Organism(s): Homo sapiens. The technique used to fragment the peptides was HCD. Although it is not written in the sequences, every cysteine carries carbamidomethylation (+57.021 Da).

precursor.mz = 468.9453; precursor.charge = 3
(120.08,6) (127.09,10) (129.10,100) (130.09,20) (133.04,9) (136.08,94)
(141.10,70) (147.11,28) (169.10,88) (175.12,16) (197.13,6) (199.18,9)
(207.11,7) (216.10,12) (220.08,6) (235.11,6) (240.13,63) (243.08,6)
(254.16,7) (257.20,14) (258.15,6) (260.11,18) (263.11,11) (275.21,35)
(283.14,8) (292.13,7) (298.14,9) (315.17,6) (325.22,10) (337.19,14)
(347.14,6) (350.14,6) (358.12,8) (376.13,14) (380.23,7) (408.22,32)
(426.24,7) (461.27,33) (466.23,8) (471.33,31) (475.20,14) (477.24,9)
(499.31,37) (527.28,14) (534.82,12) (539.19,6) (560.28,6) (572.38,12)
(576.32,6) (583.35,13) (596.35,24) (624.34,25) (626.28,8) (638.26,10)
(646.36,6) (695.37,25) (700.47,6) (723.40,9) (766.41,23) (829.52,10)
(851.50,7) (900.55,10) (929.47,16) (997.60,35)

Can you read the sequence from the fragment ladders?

A neutral mass of 1403.814 Da follows from the precursor at m/z 468.9453 with charge 3+.

y ions, from the C-terminus, starting at water plus a proton (19.018):
y1 147.11: +128.09 = K
y2 275.21: +128.10 = K
y4 471.33: +196.12 = a gap consistent with P + V
y5 572.38: +101.05 = T
y6 700.47: +128.09 = K
y7 829.52: +129.05 = E
y8 900.55: +71.03 = A
y9 997.60: +97.05 = P
Mass difference, last y ion to MH+: 407.22 = residues left unassigned

Beginning at a proton (1.007), read the b ions from the N-terminus:
b2 169.10: +168.09 = a gap consistent with A + P
b3 240.13: +71.03 = A
b4 337.19: +97.06 = P
b5 408.22: +71.03 = A
b7 576.32: +168.10 = a gap consistent with A + P

The steps fix [168.09 Da]APAPAEKT[196.12 Da]KK, where a mass stands for residues that they leave open.

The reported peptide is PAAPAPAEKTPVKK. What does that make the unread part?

PA weighs 168.090, for the gap of 168.09.
PV weighs 196.121, for the gap of 196.12.
Its calculated mass is 1403.814 Da, and the precursor gives 1403.814.

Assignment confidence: confident, 99%
Fragment annotation:
- 147.11: y1
- 275.21: y2
- 471.33: y4
- 572.38: y5
- 700.47: y6
- 829.52: y7
- 900.55: y8
- 997.60: y9
- 499.31: y9^2+
- 534.82: y10^2+
- 583.35: y11^2+
- 169.10: b2
- 240.13: b3
- 337.19: b4
- 408.22: b5
- 576.32: b7
- 129.10: y1-18
- 130.09: y1-17
- 257.20: y2-18
- 141.10: a2
- 380.23: a5
- 197.13: internal-PV
- 258.15: internal-EK
- 298.14: internal-PAE
- 325.22: internal-PVK
- 426.24: internal-PAEK
- 466.23: internal-PAPAE
- 527.28: internal-PAEKT
- 624.34: internal-PAEKTP